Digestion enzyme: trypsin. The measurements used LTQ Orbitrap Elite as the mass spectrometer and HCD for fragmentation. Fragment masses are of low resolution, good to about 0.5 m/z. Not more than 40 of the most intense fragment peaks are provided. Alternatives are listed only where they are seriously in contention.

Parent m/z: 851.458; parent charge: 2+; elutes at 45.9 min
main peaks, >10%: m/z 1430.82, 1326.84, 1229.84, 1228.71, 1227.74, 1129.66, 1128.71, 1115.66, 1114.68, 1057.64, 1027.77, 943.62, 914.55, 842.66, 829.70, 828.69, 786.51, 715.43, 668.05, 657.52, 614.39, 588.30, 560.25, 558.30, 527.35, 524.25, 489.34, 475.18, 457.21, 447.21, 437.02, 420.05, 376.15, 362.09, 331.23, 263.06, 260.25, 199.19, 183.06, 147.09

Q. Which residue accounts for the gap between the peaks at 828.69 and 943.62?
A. A difference of 114.93 is observed; it matches aspartate (D), residue mass 115.03.

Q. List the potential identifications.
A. LDM[Oxidation]VLGNDITSPVAIK (0.99)

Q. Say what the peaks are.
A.
y1 147.09
y2 260.25
y3 331.23
b3 376.15
a4 447.21
b4-H2O 457.21
b4 475.18
y5 527.35
y11++ 558.30
a5 560.25
b5 588.30
y6 614.39
y7 715.43
y8 828.69
p-H2O++ 842.66
y9 943.62
y10 1057.64
y11 1114.68
y11 M+1 1115.66
y12 1227.74
y12 M+1 1228.71
y13 1326.84

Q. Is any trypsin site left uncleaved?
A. There are none.

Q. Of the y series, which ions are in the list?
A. y1, y2, y3, y5, y6, y7, y8, y9, y10, y11, y12 and y13.

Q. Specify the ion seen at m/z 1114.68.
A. For m/z 1114.68, the assignment is y11: the last 11 residues (GNDITSPVAIK), charge 1+.

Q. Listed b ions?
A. b3, b4 and b5.